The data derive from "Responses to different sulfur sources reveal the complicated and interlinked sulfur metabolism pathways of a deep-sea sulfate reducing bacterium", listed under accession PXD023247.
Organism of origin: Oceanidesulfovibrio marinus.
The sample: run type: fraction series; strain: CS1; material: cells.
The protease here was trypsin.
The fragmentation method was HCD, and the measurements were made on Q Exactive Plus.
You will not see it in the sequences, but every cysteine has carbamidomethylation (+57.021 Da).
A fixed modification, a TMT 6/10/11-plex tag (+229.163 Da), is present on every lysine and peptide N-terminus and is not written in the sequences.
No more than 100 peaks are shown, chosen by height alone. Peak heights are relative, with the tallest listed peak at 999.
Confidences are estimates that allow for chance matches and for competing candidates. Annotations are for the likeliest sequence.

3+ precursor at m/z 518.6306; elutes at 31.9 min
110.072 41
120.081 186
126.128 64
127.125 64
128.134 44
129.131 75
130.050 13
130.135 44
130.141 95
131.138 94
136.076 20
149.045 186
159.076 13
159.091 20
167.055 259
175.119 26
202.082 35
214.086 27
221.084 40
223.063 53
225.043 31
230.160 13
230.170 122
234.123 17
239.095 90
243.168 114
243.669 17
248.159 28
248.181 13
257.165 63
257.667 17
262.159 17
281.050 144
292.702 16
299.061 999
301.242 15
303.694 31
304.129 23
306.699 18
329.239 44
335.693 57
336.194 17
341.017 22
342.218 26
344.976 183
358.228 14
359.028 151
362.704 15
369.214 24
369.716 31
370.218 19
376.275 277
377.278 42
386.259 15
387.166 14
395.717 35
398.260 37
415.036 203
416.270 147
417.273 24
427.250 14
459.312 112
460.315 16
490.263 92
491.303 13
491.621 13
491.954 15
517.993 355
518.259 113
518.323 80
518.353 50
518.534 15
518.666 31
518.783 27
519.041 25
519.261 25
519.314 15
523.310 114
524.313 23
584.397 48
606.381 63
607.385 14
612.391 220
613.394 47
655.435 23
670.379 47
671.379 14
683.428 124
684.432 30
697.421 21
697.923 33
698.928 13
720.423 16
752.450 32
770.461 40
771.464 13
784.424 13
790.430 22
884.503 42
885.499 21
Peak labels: 376.28 -> y1 | 523.31 -> y2 | 262.16 -> y2^2+ | 670.38 -> y3 | 335.69 -> y3^2+ | 784.42 -> y4 | 329.24 -> b1 | 416.27 -> b2 | 612.39 -> b4 | 683.43 -> b5 | 770.46 -> b6 | 884.50 -> b7 | 459.31 -> y2-CH4SO | 230.16 -> y2-CH4SO^2+ | 606.38 -> y3-CH4SO | 303.69 -> y3-CH4SO^2+ | 720.42 -> y4-CH4SO | 398.26 -> b2-H2O | 752.45 -> b6-H2O | 301.24 -> a1 | 584.40 -> a4 | 655.44 -> a5 | 120.08 -> imm F | 230.17 -> intact tag | 126.13 -> reporter | 127.13 -> reporter | 128.13 -> reporter | 129.13 -> reporter | 130.14 -> reporter | 130.14 -> reporter | 131.14 -> reporter | 336.19 -> y3^2+ M+1 | 377.28 -> y1 M+1 | 417.27 -> b2 M+1 | 460.32 -> y2-CH4SO M+1 | 524.31 -> y2 M+1 | 607.39 -> y3-CH4SO M+1 | 613.39 -> b4 M+1 | 671.38 -> y3 M+1 | 684.43 -> b5 M+1 | 771.46 -> b6 M+1 | 885.50 -> b7 M+1
Top hit: VSPVASNFM(+15.99)K
Posterior probability: 99%
Modifications: oxidation on M9
Monoisotopic mass: 1552.8689 Da
Share of listed intensity explained: 39%
Protein: ATP synthase subunit delta (atpH, A0ABX6NIG0)
Position in protein: 73-82
Organism: Oceanidesulfovibrio marinus
Measured neutral mass: 1552.870 Da
Order not shown by the fragments: P3-V4